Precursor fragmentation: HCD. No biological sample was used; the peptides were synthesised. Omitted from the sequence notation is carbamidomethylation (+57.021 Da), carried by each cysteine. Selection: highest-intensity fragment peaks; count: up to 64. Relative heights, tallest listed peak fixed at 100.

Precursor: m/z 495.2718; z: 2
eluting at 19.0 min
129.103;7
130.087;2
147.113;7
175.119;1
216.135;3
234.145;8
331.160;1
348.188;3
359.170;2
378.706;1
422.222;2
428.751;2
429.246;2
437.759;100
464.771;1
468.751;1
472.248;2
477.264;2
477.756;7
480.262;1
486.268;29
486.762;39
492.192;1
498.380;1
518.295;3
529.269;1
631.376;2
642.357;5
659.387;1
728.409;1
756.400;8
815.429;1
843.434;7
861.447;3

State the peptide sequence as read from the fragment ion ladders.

The uncharged mass of the precursor at m/z 495.2718 (2+) is 988.529 Da.

y series read C-terminus first; origin at water plus a proton (19.018):
y1 147.113: +128.095 = K
y2 234.145: +87.032 = S
y3 348.188: +114.043 = N
y5 518.295: +170.107 = maybe A + V, or G + L/I; order not shown
y6 631.376: +113.081 = L/I
The last y ion falls 358.16 short of MH+, which corresponds to a stretch of undetermined residues

b ions in order from the N-terminus, measured from a proton (1.007):
b ion 359.170: +358.163 = a stretch of undetermined residues
b ion 472.248: +113.078 = L/I
b ion 529.269: +57.021 = G
b ion 642.357: +113.088 = L/I
b ion 756.400: +114.043 = N
b ion 843.434: +87.034 = S
Step from the final b ion to the whole peptide (MH+ - H2O): 128.09 = K

From these steps alone: [358.163 Da]LGLNSK. Mass does not tell L from I, so L stands for either.

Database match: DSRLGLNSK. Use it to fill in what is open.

358.163: DSR, 358.160 by calculation
Calculated mass 988.530 Da; observed 988.529 Da.

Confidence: 99%
Interpreted peaks: 129.103 is y1-H2O, 130.087 is y1-NH3, 147.113 is y1, 216.135 is y2-H2O, 234.145 is y2, 331.160 is y3-NH3, 348.188 is y3, 359.170 is b3, 378.706 is b7(2+), 422.222 is b8(2+), 428.751 is y8-H2O(2+), 429.246 is y8-NH3(2+), 437.759 is y8(2+), 472.248 is b4, 486.268 is precursor-H2O(2+), 486.762 is precursor-NH3(2+), 518.295 is y5, 529.269 is b5, 631.376 is y6, 642.357 is b6, 728.409 is a7, 756.400 is b7, 843.434 is b8